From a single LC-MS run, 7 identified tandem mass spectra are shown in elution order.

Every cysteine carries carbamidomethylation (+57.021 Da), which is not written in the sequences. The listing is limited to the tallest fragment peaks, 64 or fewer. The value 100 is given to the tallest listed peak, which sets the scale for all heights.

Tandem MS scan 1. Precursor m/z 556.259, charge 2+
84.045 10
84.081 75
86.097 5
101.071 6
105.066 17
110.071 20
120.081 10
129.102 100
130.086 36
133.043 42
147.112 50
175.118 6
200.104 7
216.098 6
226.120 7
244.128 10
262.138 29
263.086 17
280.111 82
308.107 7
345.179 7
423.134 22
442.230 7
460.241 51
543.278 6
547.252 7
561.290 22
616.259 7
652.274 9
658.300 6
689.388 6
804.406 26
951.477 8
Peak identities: 147.112 (y1 +K), 262.138 (y2 +D), 460.241 (y4 +PT), 561.290 (y5 +T), 689.388 (y6 +K), 804.406 (y7 +D), 951.477 (y8 +F), 308.107 (b2 +CF), 423.134 (b3 +D), 652.274 (b5 +KT), 129.102 (y1-H2O), 130.086 (y1-NH3), 244.128 (y2-H2O), 345.179 (y3-H2O), 442.230 (y4-H2O), 543.278 (y5-H2O), 133.043 (a1), 280.111 (a2), 547.252 (precursor-H2O++), 84.081 (imm. K-NH3), 120.081 (imm. F)
Suggested sequence: CFDKTPTDK
Confidence in the match: near certain
PTMs: only the fixed ones | Calculated monoisotopic mass: 1110.5016 Da | Observed mass: 1110.503 Da | Residues whose order the peaks leave open: P6-T7

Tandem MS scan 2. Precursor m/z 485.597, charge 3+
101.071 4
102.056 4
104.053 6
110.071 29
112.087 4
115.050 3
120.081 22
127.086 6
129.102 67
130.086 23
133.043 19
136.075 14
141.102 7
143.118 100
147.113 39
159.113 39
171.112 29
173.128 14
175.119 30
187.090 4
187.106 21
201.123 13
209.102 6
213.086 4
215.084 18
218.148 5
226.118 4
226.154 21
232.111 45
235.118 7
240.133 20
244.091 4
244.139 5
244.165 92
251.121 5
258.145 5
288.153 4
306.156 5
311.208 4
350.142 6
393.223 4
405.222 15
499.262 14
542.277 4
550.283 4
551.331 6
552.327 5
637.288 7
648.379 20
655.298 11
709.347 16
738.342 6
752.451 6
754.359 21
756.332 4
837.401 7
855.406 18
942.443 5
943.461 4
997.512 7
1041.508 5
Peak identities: 147.113 (y1 +K), 244.165 (y2 +P), 551.331 (y5 +HAV), 648.379 (y6 +P), 393.223 (y7++ +H), 997.512 (y9 +PD), 499.262 (y9++), 171.112 (b2 +GL), 258.145 (b3 +S), 1041.508 (b10), 129.102 (y1-H2O), 130.086 (y1-NH3), 226.154 (y2-H2O), 240.133 (b3-H2O), 143.118 (a2), 159.113 (SV-CO internal), 173.128 (LS-CO internal), 187.106 (SV internal), 201.123 (LS internal), 209.102 (HA internal), 213.086 (PD internal), 235.118 (HP internal), 288.153 (SVT internal), 306.156 (PHA internal), 350.142 (PDH internal), 405.222 (PHAV internal), 110.071 (imm. H)
Suggested sequence: GLSVTPDHPHAVPK
Confidence in the match: near certain
PTMs: none | Calculated monoisotopic mass: 1453.7678 Da | Observed mass: 1453.769 Da | Residues whose order the peaks leave open: G1-L2, V4-T5, P6-D7, A11-V12

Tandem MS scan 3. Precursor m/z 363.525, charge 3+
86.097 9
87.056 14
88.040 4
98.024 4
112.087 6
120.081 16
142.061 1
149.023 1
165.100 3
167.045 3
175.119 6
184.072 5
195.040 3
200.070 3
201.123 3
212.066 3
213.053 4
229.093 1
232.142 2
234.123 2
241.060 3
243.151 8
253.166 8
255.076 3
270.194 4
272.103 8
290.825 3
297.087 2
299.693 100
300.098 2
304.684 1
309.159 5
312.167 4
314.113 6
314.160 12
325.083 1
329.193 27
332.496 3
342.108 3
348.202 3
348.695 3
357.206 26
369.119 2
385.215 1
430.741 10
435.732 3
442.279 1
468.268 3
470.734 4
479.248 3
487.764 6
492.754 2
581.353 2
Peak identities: 175.119 (y1 +R), 232.142 (y2 +G), 329.193 (y3 +P), 165.100 (y3++), 243.151 (y4++ +R), 299.693 (y5++ +L), 357.206 (y6++ +D), 430.741 (y7++ +F), 487.764 (y8++ +N), 229.093 (b2 +NN), 312.167 (y3-NH3), 468.268 (y4-NH3), 581.353 (y5-NH3), 348.202 (y6-H2O++), 348.695 (y6-NH3++), 479.248 (y8-NH3++), 212.066 (b2-NH3), 87.056 (a1), 270.194 (LR internal), 86.097 (imm. L/I), 88.040 (imm. D), 112.087 (imm. R-NH3), 120.081 (imm. F)
Suggested sequence: NNFDLRPGR
Confidence in the match: near certain
PTMs: none | Calculated monoisotopic mass: 1087.5523 Da | Observed mass: 1087.553 Da | Residues whose order the peaks leave open: none

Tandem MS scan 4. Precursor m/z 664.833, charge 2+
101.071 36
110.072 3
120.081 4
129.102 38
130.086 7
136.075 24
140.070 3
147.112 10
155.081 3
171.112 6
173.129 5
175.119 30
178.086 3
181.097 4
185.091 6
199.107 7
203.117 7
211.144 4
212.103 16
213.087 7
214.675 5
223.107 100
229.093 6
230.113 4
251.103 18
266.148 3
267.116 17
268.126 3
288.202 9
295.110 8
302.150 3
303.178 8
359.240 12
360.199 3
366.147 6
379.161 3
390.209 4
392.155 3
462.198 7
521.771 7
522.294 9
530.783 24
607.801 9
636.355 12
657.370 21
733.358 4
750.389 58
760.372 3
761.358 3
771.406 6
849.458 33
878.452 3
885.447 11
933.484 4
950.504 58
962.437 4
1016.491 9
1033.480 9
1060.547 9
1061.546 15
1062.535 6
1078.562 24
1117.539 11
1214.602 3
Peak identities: 175.119 (y1 +R), 288.202 (y2 +I), 359.240 (y3 +A), 750.389 (y6 +NNY), 849.458 (y7 +V), 950.504 (y8 +T), 1078.562 (y9 +Q), 251.103 (b2 +SY), 379.161 (b3 +Q), 733.358 (y6-NH3), 933.484 (y8-NH3), 1060.547 (y9-H2O), 1061.546 (y9-NH3), 530.783 (y9-H2O++), 462.198 (b4-H2O), 223.107 (a2), 212.103 (QT-H2O internal), 229.093 (NN internal), 230.113 (QT internal), 392.155 (NNY internal), 101.071 (imm. Q), 136.075 (imm. Y)
Suggested sequence: SYQTVNNYAIR
Confidence in the match: near certain
PTMs: none | Calculated monoisotopic mass: 1327.6521 Da | Observed mass: 1327.651 Da | Residues whose order the peaks leave open: S1-Y2, N6-Y8

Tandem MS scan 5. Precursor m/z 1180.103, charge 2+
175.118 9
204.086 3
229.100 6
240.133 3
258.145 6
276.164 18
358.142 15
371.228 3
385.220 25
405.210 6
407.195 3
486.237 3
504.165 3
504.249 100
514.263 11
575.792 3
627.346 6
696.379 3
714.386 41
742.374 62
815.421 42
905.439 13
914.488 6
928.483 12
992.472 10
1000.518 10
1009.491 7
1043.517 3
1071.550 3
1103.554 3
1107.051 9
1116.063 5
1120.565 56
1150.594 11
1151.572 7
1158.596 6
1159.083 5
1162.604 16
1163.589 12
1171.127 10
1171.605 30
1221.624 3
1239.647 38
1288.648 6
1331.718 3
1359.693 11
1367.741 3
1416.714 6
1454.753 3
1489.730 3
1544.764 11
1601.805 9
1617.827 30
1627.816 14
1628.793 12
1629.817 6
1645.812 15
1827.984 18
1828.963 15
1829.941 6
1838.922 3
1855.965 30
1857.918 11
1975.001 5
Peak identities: 407.195 (y3 +MEK), 504.249 (y4 +P), 714.386 (y6 +PL), 1000.518 (y9 +GQT), 1071.550 (y10 +A), 1239.647 (y12 +PA), 1367.741 (y13 +K), 1454.753 (y14 +S), 1617.827 (y15 +Y), 1975.001 (y18 +EID), 385.220 (b3 +RLD), 514.263 (b4 +E), 627.346 (b5 +I), 742.374 (b6 +D), 905.439 (b7 +Y), 992.472 (b8 +S), 1120.565 (b9 +K), 1288.648 (b11 +PA), 1359.693 (b12 +A), 1416.714 (b13 +G), 1544.764 (b14 +Q), 1645.812 (b15 +T), 1855.965 (b17 +PL), 928.483 (b17++), 1107.051 (b20++ +PME), 258.145 (y2-H2O), 486.237 (y4-H2O), 696.379 (y6-H2O), 1221.624 (y12-H2O), 1627.816 (b15-H2O), 1628.793 (b15-NH3), 1838.922 (b17-NH3), 1171.605 (precursor-NH3++), 229.100 (PM internal), 240.133 (PAA internal), 358.142 (PME internal)
Suggested sequence: RLDEIDYSKPAAGQTPLPMEK
Confidence in the match: near certain
PTMs: none | Calculated monoisotopic mass: 2358.1889 Da | Observed mass: 2358.191 Da | Residues whose order the peaks leave open: R1-D3, P10-A11, P16-L17, M19-E20

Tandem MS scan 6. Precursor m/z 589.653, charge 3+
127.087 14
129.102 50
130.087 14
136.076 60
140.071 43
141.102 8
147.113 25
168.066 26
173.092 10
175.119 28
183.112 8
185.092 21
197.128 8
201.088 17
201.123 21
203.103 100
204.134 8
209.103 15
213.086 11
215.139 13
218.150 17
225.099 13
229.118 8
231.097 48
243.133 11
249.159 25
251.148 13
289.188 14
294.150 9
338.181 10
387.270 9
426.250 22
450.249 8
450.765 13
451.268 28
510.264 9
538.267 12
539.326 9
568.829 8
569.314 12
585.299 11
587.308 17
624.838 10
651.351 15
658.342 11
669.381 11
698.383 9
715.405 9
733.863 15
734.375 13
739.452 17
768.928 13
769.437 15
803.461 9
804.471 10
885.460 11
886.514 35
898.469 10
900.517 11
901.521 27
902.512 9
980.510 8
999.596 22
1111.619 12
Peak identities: 147.113 (y1 +K), 218.150 (y2 +A), 289.188 (y3 +A), 426.250 (y4 +H), 539.326 (y5 +L), 739.452 (y7 +SL), 886.514 (y8 +F), 999.596 (y9 +L), 568.829 (y10++ +H), 768.928 (y14++), 231.097 (b2 +TE), 129.102 (y1-H2O), 130.087 (y1-NH3), 201.123 (y2-NH3), 213.086 (b2-H2O), 203.103 (a2), 338.181 (LSH internal), 451.268 (LSHL internal)
Suggested sequence: TEAELSHLFSLLHAAK
Confidence in the match: near certain
PTMs: none | Calculated monoisotopic mass: 1765.9363 Da | Observed mass: 1765.937 Da | Residues whose order the peaks leave open: T1-E2, A3-S6, S10-L11

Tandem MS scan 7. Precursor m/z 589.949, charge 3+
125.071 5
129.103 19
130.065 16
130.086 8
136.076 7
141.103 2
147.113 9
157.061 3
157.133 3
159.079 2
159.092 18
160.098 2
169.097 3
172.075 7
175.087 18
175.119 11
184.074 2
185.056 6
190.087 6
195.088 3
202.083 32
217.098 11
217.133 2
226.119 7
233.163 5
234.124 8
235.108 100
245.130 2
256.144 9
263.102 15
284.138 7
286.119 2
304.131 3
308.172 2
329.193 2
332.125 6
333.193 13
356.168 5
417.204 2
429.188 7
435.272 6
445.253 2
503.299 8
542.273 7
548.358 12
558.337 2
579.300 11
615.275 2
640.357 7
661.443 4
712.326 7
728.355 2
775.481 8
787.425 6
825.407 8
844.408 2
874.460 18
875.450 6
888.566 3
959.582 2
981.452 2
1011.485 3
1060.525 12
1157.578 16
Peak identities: 147.113 (y1 +K), 333.193 (y2 +W), 503.299 (y4 +GI), 640.357 (y5 +H), 787.425 (y6 +F), 874.460 (y7 +S), 1060.525 (y8 +W), 1157.578 (y9 +P), 579.300 (y9++), 263.102 (b2 +DF), 129.103 (y1-H2O), 130.086 (y1-NH3), 332.125 (b3-H2O), 235.108 (a2), 184.074 (SN-H2O internal), 195.088 (HG internal), 202.083 (SN internal), 217.133 (FP-CO internal), 245.130 (FP internal), 256.144 (PW-CO internal), 284.138 (PW internal), 308.172 (HGI internal), 429.188 (SFHG internal), 159.092 (imm. W)
Suggested sequence: DFSNFPWSFHGIWK
Confidence in the match: near certain
PTMs: none | Calculated monoisotopic mass: 1766.8205 Da | Observed mass: 1766.825 Da | Residues whose order the peaks leave open: D1-F2, S3-F5, G11-I12

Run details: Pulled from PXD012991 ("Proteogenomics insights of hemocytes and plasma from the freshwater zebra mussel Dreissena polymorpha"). Taxon: Dreissena polymorpha. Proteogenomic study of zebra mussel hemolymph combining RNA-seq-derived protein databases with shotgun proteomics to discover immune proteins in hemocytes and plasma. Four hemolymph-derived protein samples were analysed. Protein digestion was performed with trypsin. MS/MS acquired on Q Exactive.